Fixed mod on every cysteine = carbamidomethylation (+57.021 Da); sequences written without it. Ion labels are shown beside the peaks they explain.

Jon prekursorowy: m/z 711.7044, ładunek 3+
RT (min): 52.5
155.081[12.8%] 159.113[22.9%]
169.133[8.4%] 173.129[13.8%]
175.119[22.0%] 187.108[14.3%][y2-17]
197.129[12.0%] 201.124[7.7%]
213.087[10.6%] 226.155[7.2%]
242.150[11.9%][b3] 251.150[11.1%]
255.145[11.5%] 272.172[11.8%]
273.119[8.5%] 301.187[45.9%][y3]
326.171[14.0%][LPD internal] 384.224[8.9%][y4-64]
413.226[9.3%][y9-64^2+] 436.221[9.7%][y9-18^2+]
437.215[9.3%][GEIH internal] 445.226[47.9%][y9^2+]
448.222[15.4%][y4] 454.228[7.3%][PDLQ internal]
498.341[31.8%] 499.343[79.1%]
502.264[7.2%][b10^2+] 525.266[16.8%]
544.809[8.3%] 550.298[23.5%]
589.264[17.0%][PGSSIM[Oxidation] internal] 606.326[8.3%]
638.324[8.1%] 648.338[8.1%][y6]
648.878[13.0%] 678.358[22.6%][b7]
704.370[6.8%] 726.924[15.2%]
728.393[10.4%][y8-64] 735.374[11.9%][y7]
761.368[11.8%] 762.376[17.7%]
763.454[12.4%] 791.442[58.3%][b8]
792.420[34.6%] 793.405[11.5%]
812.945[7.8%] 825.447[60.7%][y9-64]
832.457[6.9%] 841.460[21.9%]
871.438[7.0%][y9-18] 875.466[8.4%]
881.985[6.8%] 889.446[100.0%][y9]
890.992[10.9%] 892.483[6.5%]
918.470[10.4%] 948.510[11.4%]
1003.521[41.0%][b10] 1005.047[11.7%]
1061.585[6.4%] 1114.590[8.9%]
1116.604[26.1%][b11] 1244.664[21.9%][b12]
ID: AGLGEIHLPDLQPGSSIM[Oxidation]PGK
Assignment confidence: confident
Modifications: oxidation on M18 | Matched intensity: 50% | Protein: Fumarate hydratase class II (fumC, Q0RCP9) | Protein positions: 317-337 | Precursor neutral mass: 2132.091 Da | Stretches of unproven order: A1-L3, G4-H7, P9-D10, P13-G14, S16-I17, P19-K21

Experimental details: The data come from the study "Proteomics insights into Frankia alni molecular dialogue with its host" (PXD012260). The biological material was derived from Frankia alni ACN14a. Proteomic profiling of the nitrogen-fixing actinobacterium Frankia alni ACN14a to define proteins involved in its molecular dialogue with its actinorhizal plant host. The sample: strain: ACN14a. The sample was digested using trypsin. Run on Q Exactive.